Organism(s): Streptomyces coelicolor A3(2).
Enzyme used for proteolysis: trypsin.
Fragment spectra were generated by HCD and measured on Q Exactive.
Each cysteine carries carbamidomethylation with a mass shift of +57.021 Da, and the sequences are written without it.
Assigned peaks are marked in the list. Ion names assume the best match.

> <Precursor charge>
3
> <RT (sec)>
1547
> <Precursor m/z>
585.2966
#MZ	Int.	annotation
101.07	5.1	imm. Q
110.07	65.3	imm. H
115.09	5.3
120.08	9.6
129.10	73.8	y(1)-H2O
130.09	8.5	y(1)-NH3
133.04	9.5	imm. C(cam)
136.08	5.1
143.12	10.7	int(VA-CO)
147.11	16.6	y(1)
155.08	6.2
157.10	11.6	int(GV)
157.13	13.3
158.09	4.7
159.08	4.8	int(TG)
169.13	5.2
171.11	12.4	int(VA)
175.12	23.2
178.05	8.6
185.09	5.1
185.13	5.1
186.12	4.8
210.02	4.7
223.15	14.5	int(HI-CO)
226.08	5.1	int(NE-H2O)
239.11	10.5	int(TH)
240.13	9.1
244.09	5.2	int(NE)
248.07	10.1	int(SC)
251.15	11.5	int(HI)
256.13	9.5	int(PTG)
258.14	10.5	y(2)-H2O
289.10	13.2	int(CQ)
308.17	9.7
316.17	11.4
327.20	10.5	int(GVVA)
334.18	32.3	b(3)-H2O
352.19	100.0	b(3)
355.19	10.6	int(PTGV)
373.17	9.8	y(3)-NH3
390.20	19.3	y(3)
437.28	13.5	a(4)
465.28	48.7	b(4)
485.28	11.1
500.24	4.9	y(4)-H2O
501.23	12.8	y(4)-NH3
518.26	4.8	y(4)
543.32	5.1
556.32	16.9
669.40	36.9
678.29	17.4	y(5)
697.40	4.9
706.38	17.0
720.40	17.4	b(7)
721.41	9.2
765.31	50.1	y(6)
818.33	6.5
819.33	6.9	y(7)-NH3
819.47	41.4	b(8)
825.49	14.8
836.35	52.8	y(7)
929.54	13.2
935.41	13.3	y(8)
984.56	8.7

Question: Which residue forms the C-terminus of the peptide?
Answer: K, lysine.

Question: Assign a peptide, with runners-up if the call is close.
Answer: ITHIPTGVVASCQNEK
Assignment confidence: very high

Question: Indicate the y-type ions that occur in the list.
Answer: y1, y3, y4, y5, y6, y7 and y8.

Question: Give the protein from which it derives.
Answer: Peptide chain release factor 1 (prfA, Q9K4E4), residues 248 to 263.

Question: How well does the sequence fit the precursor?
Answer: theoretical_mz=585.3016; error=-8.5 ppm.

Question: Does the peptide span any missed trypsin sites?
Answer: Missed cleavages: none.